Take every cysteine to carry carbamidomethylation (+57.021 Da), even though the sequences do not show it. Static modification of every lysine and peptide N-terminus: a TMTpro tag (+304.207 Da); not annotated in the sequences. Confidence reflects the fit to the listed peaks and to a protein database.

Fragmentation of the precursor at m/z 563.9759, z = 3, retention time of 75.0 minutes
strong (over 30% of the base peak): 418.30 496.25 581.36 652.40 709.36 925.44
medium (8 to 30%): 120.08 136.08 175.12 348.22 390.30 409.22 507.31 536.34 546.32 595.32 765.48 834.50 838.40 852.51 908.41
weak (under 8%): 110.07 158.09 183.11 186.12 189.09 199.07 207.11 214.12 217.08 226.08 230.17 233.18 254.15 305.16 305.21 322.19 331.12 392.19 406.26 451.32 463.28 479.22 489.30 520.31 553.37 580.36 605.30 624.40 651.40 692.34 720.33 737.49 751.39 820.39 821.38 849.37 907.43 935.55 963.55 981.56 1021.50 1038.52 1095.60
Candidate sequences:
1. IYALSENVSSFR [almost certain, 99%]
Formula: C70[13C]7H121N17[15N]2O23
Calculated monoisotopic mass: 1688.9058 Da
Mass error: +0.0 ppm
Bonds covered: 11 of 11
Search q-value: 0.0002
Neutral mass: 1688.906 Da
Residues the ladder does not order: none
Matched peaks:
652.40 → b(3)
581.36 → b(2)
496.25 → y(4)
709.36 → y(6)
925.44 → y(8)
418.30 → b(1)
765.48 → b(4)
595.32 → y(5)
838.40 → y(7)
136.08 → imm Y
175.12 → y(1)
908.41 → y(8)-NH3
834.50 → b(5)-H2O
390.30 → a(1)
120.08 → imm F
409.22 → y(3)
852.51 → b(5)
305.21 → whole tag
624.40 → a(3)
217.08 → SE internal
692.34 → y(6)-NH3
305.16 → y(2)-NH3
189.09 → SE-CO internal
821.38 → y(7)-NH3
186.12 → NV-CO internal
981.56 → b(6)
1038.52 → y(9)
331.12 → SEN internal
963.55 → b(6)-H2O
737.49 → a(4)
820.39 → y(7)-H2O
479.22 → y(4)-NH3
158.09 → y(1)-NH3
199.07 → SE-H2O internal
907.43 → y(8)-H2O
553.37 → a(2)
322.19 → y(2)
1095.60 → b(7)
1021.50 → y(9)-NH3
392.19 → y(3)-NH3
214.12 → NV internal

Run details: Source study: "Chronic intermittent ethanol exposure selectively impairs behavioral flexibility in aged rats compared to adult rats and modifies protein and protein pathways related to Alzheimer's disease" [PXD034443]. Sample: Rattus norvegicus. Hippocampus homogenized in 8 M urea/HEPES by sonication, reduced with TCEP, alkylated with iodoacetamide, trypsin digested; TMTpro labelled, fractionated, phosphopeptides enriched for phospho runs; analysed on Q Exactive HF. Experimental condition: material: hippocampus; time: aged (70 weeks old at start); tmt mix: ethanol gavage and water gavage rats; fraction: 10. The proteins underwent trypsin digestion. The spectra were recorded on Q Exactive HF.